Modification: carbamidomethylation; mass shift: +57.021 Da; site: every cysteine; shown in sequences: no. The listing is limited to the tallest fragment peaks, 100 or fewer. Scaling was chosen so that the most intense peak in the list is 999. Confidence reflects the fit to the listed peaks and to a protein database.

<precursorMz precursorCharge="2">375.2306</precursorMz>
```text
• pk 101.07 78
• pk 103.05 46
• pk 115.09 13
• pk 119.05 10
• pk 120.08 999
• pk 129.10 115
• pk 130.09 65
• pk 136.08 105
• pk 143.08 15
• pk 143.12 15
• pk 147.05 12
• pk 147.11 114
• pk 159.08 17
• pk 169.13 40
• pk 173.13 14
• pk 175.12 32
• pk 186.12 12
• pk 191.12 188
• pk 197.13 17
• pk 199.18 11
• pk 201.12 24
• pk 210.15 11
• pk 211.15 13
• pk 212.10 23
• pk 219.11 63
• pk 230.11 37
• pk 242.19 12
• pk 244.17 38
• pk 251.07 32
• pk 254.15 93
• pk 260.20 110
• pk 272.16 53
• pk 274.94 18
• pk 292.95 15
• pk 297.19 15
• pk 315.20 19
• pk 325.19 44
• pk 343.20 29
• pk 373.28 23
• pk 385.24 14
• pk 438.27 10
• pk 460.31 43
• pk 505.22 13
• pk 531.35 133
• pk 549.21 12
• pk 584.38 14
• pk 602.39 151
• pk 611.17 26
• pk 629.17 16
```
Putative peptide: FAASLLK
P(correct): 99%
Mods: none | Theoretical neutral mass: 748.4483 Da | Mass error: -2.2 ppm | Share of listed intensity explained: 78% | Backbone bonds with an ion: 6 of 6 | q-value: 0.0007 | From protein: Uncharacterized protein (D9Q98_003175, A0A9D4TS88) | Position in protein: 495-501 | Precursor neutral mass: 748.447 Da
Fragment ions: 120.08: Imm-F; 191.12: a2; 602.39: y6; 531.35: y5; 129.10: y1-H2O; 147.11: y1; 260.20: y2; 254.15: int. ASL-H2O; 130.09: y1-NH3; 219.11: b2; 272.16: int. ASL; 460.31: y4; 230.11: int. AAS; 343.20: int. AASL; 201.12: int. SL; 212.10: int. AAS-H2O; 373.28: y3; 159.08: int. AS; 143.08: int. AA; 584.38: y6-H2O; 385.24: int. ASLL; 173.13: int. SL-CO; 115.09: int. AA-CO; 242.19: y2-H2O

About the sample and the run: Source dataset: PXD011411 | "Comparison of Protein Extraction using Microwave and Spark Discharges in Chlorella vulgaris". Species of origin: Chlorella vulgaris. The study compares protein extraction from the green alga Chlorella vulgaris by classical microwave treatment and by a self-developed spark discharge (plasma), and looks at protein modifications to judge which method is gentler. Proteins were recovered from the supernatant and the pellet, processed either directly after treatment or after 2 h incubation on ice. Sample conditions: material: whole cells; treatment: spark discharge; extract: pellet; time: directly processed. Enzyme: trypsin. The peptide ions were fragmented by HCD; the mass spectrometer was Q Exactive.